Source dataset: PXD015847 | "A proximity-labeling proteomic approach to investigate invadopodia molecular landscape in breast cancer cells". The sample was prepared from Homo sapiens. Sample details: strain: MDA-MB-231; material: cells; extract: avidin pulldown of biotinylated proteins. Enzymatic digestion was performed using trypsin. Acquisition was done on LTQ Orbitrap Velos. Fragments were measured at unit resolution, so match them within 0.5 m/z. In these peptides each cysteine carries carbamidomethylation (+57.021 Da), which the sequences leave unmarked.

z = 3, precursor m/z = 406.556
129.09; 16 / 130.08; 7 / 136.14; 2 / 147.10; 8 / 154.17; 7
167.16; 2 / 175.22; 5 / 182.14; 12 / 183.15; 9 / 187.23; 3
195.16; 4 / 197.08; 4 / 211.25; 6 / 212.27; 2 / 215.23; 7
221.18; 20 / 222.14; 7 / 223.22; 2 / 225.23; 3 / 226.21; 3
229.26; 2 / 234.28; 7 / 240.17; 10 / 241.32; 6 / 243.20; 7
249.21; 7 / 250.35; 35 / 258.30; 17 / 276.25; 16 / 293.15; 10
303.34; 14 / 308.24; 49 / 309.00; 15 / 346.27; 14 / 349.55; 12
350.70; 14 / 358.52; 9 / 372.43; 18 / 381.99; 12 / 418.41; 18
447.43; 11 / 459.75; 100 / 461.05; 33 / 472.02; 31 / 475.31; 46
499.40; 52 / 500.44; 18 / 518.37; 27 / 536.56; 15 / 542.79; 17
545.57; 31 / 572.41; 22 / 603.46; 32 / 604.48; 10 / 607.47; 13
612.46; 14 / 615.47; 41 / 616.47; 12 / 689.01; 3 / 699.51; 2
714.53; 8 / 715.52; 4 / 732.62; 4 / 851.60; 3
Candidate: (+42.01)-RFEKPLEEK
Conf.: 85%
Alternatives: -
Modified residues: acetylation on the N-terminus
Chemical formula: C55H88N14O17
Bonds covered: 6 of 8
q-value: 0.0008
Species: Homo sapiens
Observed mass: 1216.646 Da
Stretches of unproven order: R1-F2, L6-E7
Ion assignments:
mz,ion
308.24,y5²⁺
475.31,b3
615.47,y5
603.46,b4
472.02,b7²⁺
518.37,y4
372.43,y6²⁺
258.30,y2-H2O
129.09,y1-H2O
276.25,y2
536.56,b8²⁺
350.70,b5²⁺
346.27,b2
616.47,y5 iso1
604.48,b4 iso1
147.10,y1